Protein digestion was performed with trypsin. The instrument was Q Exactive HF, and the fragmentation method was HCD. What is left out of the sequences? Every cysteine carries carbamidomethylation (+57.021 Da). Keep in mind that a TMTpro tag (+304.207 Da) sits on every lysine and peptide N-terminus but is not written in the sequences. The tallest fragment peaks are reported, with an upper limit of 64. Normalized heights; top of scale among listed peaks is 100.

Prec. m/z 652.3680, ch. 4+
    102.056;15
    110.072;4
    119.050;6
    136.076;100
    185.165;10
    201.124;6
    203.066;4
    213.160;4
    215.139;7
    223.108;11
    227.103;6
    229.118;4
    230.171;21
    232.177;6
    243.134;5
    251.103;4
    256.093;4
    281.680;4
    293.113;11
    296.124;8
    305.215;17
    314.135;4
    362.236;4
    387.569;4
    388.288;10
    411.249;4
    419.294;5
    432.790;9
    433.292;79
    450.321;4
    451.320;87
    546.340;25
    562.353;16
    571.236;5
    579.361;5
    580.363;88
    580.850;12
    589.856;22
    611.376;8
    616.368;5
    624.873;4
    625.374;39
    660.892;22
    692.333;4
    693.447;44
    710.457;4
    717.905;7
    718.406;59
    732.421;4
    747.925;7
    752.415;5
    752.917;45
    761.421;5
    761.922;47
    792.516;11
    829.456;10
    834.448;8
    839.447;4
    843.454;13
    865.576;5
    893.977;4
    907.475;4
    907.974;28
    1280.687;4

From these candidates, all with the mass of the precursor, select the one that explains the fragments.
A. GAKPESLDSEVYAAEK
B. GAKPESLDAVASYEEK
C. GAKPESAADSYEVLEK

Answer: C

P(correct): 0.99
Fragment assignments: 451.320 is y1, 580.363 is y2, 693.447 is y3, 792.516 is y4, 362.236 is b1, 865.576 is b3, 433.292 is b3++, 546.340 is b5++, 589.856 is b6++, 625.374 is b7++, 660.892 is b8++, 718.406 is b9++, 761.922 is b10++, 843.454 is b11++, 907.974 is b12++, 562.353 is y2-H2O, 281.680 is y2-H2O++, 580.850 is b6-H2O++, 616.368 is b7-H2O++, 752.917 is b10-H2O++, 834.448 is b11-H2O++, 185.165 is internal VL-CO, 201.124 is internal EV-CO, 203.066 is internal DS, 213.160 is internal VL, 215.139 is internal LE-CO, 223.108 is internal SY-CO, 227.103 is internal PE, 229.118 is internal EV, 243.134 is internal LE, 251.103 is internal SY, 293.113 is internal YE, 296.124 is internal PES-H2O, 314.135 is internal PES, 571.236 is internal PESAAD, 102.056 is imm E, 136.076 is imm Y, 305.215 is intact tag